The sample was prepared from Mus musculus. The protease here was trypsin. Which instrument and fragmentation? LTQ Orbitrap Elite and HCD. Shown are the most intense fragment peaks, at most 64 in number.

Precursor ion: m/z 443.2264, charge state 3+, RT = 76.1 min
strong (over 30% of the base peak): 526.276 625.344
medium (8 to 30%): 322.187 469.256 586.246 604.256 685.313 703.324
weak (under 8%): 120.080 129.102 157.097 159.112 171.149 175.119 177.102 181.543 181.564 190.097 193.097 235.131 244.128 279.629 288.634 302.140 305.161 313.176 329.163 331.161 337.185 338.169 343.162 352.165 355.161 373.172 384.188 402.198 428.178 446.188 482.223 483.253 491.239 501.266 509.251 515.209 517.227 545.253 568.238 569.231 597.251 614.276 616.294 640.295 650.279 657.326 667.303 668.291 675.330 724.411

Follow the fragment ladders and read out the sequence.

At charge 3+, a precursor m/z of 443.2264 gives a neutral mass of 1326.657 Da.

y ladder (C-terminus first), start = water + proton (19.018):
y1 175.119: +156.101 = R
y2 322.187: +147.068 = F
y3 469.256: +147.069 = F
y4 526.276: +57.020 = G
y5 625.344: +99.068 = V
y6 724.411: +99.067 = V
MH+ - last y ion: 603.25 = a gap of unknown composition

From the N-terminus, the b series, with one proton (1.007) as its origin:
b(n) 331.161: +330.154 = a gap of unknown composition
b(n) 446.188: +115.027 = D
b(n) 517.227: +71.039 = A
b(n) 604.256: +87.029 = S
b(n) 703.324: +99.068 = V

Partial sequence: [gap 330.154]DASVVGFFR.

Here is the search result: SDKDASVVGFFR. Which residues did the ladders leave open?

SDK weighs 330.154, for the gap of 330.154.
Its calculated mass is 1326.657 Da, and the precursor gives 1326.657.

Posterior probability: 0.99
Labelled peaks: 175.12 -> y1; 322.19 -> y2; 469.26 -> y3; 235.13 -> y3^2; 526.28 -> y4; 625.34 -> y5; 313.18 -> y5^2; 724.41 -> y6; 331.16 -> b3; 446.19 -> b4; 517.23 -> b5; 604.26 -> b6; 703.32 -> b7; 352.17 -> b7^2; 305.16 -> y2-NH3; 509.25 -> y4-NH3; 428.18 -> b4-H2O; 586.25 -> b6-H2O; 685.31 -> b7-H2O; 343.16 -> b7-H2O^2; 675.33 -> a7; 129.10 -> internal-VG-CO; 157.10 -> internal-VG; 244.13 -> internal-DK; 373.17 -> internal-DASV; 402.20 -> internal-KDAS; 120.08 -> F immonium